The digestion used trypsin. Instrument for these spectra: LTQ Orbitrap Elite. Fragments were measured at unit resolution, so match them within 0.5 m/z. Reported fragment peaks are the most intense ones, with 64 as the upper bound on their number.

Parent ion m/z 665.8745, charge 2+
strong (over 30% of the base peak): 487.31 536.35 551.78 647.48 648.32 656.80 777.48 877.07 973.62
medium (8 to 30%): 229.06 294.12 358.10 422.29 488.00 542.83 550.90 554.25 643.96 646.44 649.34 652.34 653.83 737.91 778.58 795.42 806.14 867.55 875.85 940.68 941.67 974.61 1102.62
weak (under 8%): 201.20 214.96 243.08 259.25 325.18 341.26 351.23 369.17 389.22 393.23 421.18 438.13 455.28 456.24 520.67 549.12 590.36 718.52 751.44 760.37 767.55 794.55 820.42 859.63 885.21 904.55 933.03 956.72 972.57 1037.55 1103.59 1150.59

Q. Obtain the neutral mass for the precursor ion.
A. Evaluating 2 × (m/z − 1.00728) gives 1329.734 Da.

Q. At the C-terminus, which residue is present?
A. R, arginine.

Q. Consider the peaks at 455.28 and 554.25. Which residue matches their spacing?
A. The spacing comes out at 98.97. That corresponds to valine (V), residue mass 99.07.

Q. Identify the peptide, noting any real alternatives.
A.
1. VEEPVLQNQIR(+6) (almost certain)

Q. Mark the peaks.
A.
ion	m/z
a2	201.20
b2	229.06
y2	294.12
b3	358.10
y6 2+	389.22
y3	422.29
b4-NH3	438.13
b4	455.28
y8 2+	487.31
y4	536.35
y9-H2O 2+	542.83
y9 2+	551.78
b5	554.25
precursor-H2O 2+	656.80
y6-NH3	760.37
y6	777.48
y6 iso1	778.58
b7	795.42
y8	973.62
y8 iso1	974.61
b9	1037.55
y9	1102.62
y9 iso1	1103.59
b10	1150.59